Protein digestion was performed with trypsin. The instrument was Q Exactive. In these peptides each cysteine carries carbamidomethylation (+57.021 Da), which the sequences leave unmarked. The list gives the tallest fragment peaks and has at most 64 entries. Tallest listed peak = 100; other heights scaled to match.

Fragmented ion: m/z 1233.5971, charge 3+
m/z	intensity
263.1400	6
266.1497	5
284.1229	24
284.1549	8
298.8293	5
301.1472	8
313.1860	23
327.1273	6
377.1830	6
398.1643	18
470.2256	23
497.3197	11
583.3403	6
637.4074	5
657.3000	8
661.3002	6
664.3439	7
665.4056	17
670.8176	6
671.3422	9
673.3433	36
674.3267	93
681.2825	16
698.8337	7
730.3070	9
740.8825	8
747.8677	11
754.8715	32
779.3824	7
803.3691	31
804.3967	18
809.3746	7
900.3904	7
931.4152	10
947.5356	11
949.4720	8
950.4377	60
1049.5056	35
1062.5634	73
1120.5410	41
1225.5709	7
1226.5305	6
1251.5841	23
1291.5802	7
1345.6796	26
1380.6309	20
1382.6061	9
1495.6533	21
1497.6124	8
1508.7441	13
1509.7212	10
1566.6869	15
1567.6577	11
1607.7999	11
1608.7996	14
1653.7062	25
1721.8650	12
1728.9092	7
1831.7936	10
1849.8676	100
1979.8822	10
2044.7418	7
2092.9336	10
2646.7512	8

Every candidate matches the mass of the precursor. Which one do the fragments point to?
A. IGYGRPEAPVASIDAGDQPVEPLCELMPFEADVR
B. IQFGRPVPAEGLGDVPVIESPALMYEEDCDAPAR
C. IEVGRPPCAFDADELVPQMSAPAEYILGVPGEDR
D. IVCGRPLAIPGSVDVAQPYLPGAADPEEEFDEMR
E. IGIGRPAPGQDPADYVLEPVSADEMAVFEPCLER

Select E (IGIGRPAPGQDPADYVLEPVSADEMAVFEPCLER).

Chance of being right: 0.99
Marked peaks:
674.3267	y5
803.3691	y6
950.4377	y7
1049.5056	y8
1120.5410	y9
1251.5841	y10
1380.6309	y11
1495.6533	y12
1566.6869	y13
1653.7062	y14
497.3197	b5
665.4056	b7
947.5356	b10
1062.5634	b11
1345.6796	b14
673.3433	b14^2
1508.7441	b15
754.8715	b15^2
1607.7999	b16
657.3000	y5-NH3
664.3439	b14-H2O^2
637.4074	a7
263.1400	internal YV
266.1497	internal PAP
284.1229	internal DPA
398.1643	internal PGQD
470.2256	internal PVSAD
1608.7996	b16 13C